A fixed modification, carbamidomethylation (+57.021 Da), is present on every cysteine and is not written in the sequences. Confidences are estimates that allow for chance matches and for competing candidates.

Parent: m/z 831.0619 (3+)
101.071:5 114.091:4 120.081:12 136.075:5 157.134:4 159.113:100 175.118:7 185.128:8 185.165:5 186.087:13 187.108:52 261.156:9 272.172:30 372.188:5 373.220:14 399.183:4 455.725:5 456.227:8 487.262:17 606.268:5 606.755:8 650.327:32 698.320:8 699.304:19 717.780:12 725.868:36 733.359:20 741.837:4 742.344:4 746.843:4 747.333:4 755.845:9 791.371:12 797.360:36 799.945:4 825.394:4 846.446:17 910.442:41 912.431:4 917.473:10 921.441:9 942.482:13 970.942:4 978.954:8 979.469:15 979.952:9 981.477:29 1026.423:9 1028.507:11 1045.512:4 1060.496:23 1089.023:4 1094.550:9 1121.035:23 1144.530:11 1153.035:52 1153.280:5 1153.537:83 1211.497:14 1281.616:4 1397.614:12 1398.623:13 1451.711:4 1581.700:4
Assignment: SVGQYDNRGSFGELALM(+15.99)YNTPR (very strong, 99%)
Theoretical neutral mass: 2490.1598 Da
Intensity explained: 79%
Order not shown by the fragments: S1-V2, G3-Q4, D6-F11, G12-E13
Explained peaks:
101.071 5 imm Q
114.091 4 ?
120.081 12 imm F
136.075 5 imm Y
157.134 4 int(LA-CO)
159.113 100 a2
175.118 7 y1
185.128 8 int(LA)
185.165 5 ?
186.087 13 int(GQ)
187.108 52 b2
261.156 9 ?
272.172 30 y2
372.188 5 b4
373.220 14 y3
399.183 4 y6^2+
455.725 5 y7^2+
456.227 8 ?
487.262 17 y4
606.268 5 b11^2+
606.755 8 ?
650.327 32 y5
698.320 8 ?
699.304 19 b13^2+
717.780 12 ?
725.868 36 ?
733.359 20 y6-CH4SO
741.837 4 ?
742.344 4 ?
746.843 4 b14-H2O^2+
747.333 4 b14-NH3^2+
755.845 9 b14^2+
791.371 12 b15^2+
797.360 36 y6
799.945 4 ?
825.394 4 precursor-NH3^3+
846.446 17 y7-CH4SO
910.442 41 y7
912.431 4 b17-H2O^2+
917.473 10 ?
921.441 9 b17^2+
942.482 13 ?
970.942 4 ?
978.954 8 y17^2+
979.469 15 ?
979.952 9 ?
981.477 29 y8
1026.423 9 ?
1028.507 11 ?
1045.512 4 ?
1060.496 23 y18^2+
1089.023 4 ?
1094.550 9 y9
1121.035 23 y20-CH4SO^2+
1144.530 11 y20-NH3^2+
1153.035 52 y20^2+
1153.280 5 ?
1153.537 83 y20^2+ isotope
1211.497 14 ?
1281.616 4 ?
1397.614 12 b13
1398.623 13 b13 isotope
1451.711 4 ?
1581.700 4 b15

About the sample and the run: The sample was prepared from Homo sapiens. Sample details: material: prostate tissue (FFPE radical prostatectomy); extract: whole cell protein extract, SAX fractionated; method: Super-SILAC spike-in reference, Q Exactive. Enzyme used for proteolysis: trypsin. Dissociation method: HCD.